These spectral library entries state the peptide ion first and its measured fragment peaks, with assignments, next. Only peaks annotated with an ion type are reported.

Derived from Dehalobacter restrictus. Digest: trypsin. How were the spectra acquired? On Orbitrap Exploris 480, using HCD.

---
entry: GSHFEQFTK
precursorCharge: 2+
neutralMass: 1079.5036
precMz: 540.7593
moz: [110.071, 117.066, 120.081, 129.102, 130.086, 145.061, 147.113, 225.099, 230.150, 248.161, 249.124, 254.126, 257.140, 258.109, 264.110, 277.119, 282.120, 285.135, 395.229, 396.165, 401.193, 405.177, 414.178, 429.188, 459.728, 468.732, 505.279, 506.263, 512.253, 523.290, 531.756, 558.231, 634.319, 652.330, 668.278, 686.289, 781.389, 799.398, 805.362, 833.357, 936.457]
height: [100, 5, 56, 70, 37, 4, 54, 9, 10, 33, 6, 4, 8, 5, 23, 5, 41, 14, 18, 4, 9, 17, 5, 13, 6, 47, 5, 6, 5, 11, 6, 18, 8, 23, 6, 29, 5, 62, 5, 12, 7]
label: ["H immonium", "a2", "F immonium", "y1-18", "y1-17", "b2", "y1", "int(SH)", "y2-18", "y2", "int(FT)", "a3", "int(HF-28)", "int(EQ)", "b3-18", "int(FE)", "b3", "int(HF)", "y3", "int(HFE-18)", "a4", "int(FEQ)", "int(HFE)", "b4", "y7-18^2+", "y7^2+", "y4-18", "y4-17", "y8^2+", "y4", "parent-18^2+", "b5", "y5-18", "y5", "b6-18", "b6", "y6-18", "y6", "a7", "b7", "y7"]
Certainty: 0.99

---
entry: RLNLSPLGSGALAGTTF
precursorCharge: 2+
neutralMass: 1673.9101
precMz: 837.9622
moz: [120.081, 159.076, 166.086, 175.108, 185.092, 185.129, 203.103, 242.150, 249.124, 267.134, 384.235, 407.192, 426.262, 460.769, 469.324, 478.230, 489.280, 496.241, 497.319, 498.284, 524.798, 533.803, 556.355, 566.341, 581.339, 584.351, 590.346, 625.863, 746.422, 766.492, 794.487, 851.509, 910.548, 938.542, 995.562, 1038.605, 1066.600, 1151.689, 1179.684, 1222.726, 1250.721, 1279.749, 1307.743, 1380.796, 1390.781, 1408.791]
height: [10, 5, 17, 5, 21, 7, 15, 6, 17, 60, 5, 13, 9, 10, 9, 8, 50, 5, 15, 24, 12, 43, 8, 8, 4, 48, 11, 9, 5, 11, 33, 15, 5, 15, 24, 21, 100, 44, 56, 35, 57, 7, 35, 14, 6, 15]
label: ["F immonium", "int(GT)", "y1", "int(TT-28)", "int(SP)", "int(AL)", "int(TT)", "int(GAL)", "y2-18", "y2", "b3", "y4-18", "b8^2+", "b9-18^2+", "a4", "y5-18", "b10-18^2+", "y5", "b4", "b10^2+", "b11-18^2+", "b11^2+", "a5", "b5-18", "b12-18^2+", "b5", "b12^2+", "b13^2+", "b16-18^2+", "a7", "b7", "b8", "a9", "b9", "b10", "a11", "b11", "a12", "b12", "a13", "b13", "a14", "b14", "a15", "b15-18", "b15"]
Certainty: 0.99